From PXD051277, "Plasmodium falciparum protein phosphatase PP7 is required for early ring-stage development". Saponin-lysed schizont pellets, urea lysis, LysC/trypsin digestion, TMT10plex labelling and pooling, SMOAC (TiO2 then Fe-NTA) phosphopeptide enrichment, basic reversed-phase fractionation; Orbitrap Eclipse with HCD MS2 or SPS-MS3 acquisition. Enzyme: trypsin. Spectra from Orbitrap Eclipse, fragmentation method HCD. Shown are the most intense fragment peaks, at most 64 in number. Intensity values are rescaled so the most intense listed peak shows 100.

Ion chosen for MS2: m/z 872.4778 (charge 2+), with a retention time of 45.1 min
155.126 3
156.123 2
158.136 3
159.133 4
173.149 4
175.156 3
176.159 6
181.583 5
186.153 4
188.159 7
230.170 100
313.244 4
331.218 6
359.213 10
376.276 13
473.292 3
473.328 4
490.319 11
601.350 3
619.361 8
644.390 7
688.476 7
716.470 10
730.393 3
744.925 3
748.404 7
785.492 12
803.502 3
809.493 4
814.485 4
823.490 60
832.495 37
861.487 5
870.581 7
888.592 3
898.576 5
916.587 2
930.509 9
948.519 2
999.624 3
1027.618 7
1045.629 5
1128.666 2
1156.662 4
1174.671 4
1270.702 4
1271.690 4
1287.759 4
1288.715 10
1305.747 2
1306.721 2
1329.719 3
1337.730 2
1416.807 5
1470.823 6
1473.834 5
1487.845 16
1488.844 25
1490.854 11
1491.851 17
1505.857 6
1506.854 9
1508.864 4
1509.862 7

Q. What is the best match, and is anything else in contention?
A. [TMT6plex]-EK[TMT6plex]S[Phospho]IEENK[TMT6plex]
Confidence in the match: 0.99
Not ruled out: nothing close

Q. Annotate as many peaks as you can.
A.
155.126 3 unassigned
156.123 2 unassigned
158.136 3 unassigned
159.133 4 unassigned
173.149 4 unassigned
175.156 3 unassigned
176.159 6 unassigned
181.583 5 unassigned
186.153 4 unassigned
188.159 7 unassigned
230.170 100 whole tag
313.244 4 unassigned
331.218 6 a1
359.213 10 b1
376.276 13 y1
473.292 3 y2-NH3
473.328 4 unassigned
490.319 11 y2
601.350 3 y3-H2O
619.361 8 y3
644.390 7 y7-H3PO4²⁺
688.476 7 a2
716.470 10 b2
730.393 3 y4-H2O
744.925 3 unassigned
748.404 7 y4
785.492 12 b3-H3PO4
803.502 3 unassigned
809.493 4 unassigned
814.485 4 unassigned
823.490 60 prec-H3PO4²⁺
832.495 37 unassigned
861.487 5 y5
870.581 7 unassigned
888.592 3 unassigned
898.576 5 b4-H3PO4
916.587 2 unassigned
930.509 9 y6-H3PO4
948.519 2 unassigned
999.624 3 unassigned
1027.618 7 b5-H3PO4
1045.629 5 unassigned
1128.666 2 unassigned
1156.662 4 b6-H3PO4
1174.671 4 unassigned
1270.702 4 b7-H3PO4
1271.690 4 unassigned
1287.759 4 y7-H3PO4
1288.715 10 unassigned
1305.747 2 unassigned
1306.721 2 unassigned
1329.719 3 unassigned
1337.730 2 unassigned
1416.807 5 unassigned
1470.823 6 unassigned
1473.834 5 unassigned
1487.845 16 unassigned
1488.844 25 unassigned
1490.854 11 unassigned
1491.851 17 unassigned
1505.857 6 unassigned
1506.854 9 unassigned
1508.864 4 unassigned
1509.862 7 unassigned

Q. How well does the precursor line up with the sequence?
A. theoretical_mz=872.4785; error=-0.8 ppm.

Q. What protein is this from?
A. Alanine--tRNA ligase (PF3D7_1367700, Q8ID31), residues 925 to 932.

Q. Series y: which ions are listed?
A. y1, y2, y3, y4 and y5.